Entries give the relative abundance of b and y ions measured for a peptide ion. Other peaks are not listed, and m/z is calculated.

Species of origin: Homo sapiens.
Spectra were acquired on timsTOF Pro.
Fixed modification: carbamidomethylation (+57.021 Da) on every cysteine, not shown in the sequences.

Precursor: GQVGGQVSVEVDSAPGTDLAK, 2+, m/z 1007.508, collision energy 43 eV
218.150 = 29 y2
285.156 = 15 b3
331.234 = 26 y3
342.177 = 40 b4
399.199 = 31 b5
446.261 = 19 y4
527.257 = 41 b6
547.309 = 36 y5
604.330 = 14 y6
626.326 = 58 b7
701.383 = 100 y7
713.358 = 15 b8
772.420 = 24 y8
812.426 = 22 b9
859.452 = 35 y9
941.469 = 22 b10
974.479 = 42 y10
1040.537 = 28 b11
1073.547 = 15 y11
1155.564 = 26 b12
1202.590 = 16 y12
1242.596 = 9 b13
1301.658 = 6 y13
1313.633 = 14 b14
1388.690 = 21 y14
1487.759 = 9 y15
1615.817 = 17 y16
1672.839 = 14 y17

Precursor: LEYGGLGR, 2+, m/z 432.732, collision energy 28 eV
232.140 = 25 y2
345.224 = 7 y3
402.246 = 16 y4
459.267 = 86 y5
622.331 = 100 y6
633.324 = 14 b6
751.373 = 40 y7

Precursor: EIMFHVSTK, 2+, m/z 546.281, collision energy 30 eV
243.134 = 100 b2
248.160 = 89 y2
335.193 = 67 y3
434.261 = 63 y4
571.320 = 49 y5
718.388 = 47 y6
757.370 = 62 b6
849.429 = 60 y7

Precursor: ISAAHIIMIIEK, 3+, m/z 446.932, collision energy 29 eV
276.155 = 57 y2
389.239 = 37 y3
480.257 = 64 b5
498.799 = 100 y8^2
502.324 = 38 y4
534.318 = 73 y9^2
593.341 = 65 b6
613.352 = 53 y11^2
633.364 = 43 y5
706.425 = 27 b7
746.448 = 38 y6
837.465 = 5 b8
859.532 = 40 y7
950.549 = 31 b9
996.591 = 43 y8

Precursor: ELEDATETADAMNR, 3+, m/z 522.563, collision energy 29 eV
420.202 = 43 y3
491.239 = 52 y4
540.243 = 65 y10^2
606.266 = 59 y5
659.288 = 100 b6
677.304 = 74 y6
778.351 = 54 y7
788.331 = 56 b7
889.379 = 10 b8
907.394 = 6 y8

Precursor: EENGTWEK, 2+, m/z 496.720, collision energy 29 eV
462.235 = 100 y3
563.282 = 58 y4
620.304 = 43 y5
717.284 = 76 b6
734.347 = 98 y6
863.389 = 29 y7

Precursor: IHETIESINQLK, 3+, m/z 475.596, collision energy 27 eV
251.150 = 56 b2
380.193 = 67 b3
388.255 = 66 y3
481.241 = 100 b4
502.298 = 79 y4
583.296 = 90 b10^2
615.382 = 75 y5
702.414 = 83 y6
723.367 = 43 b6
810.399 = 35 b7
831.457 = 51 y7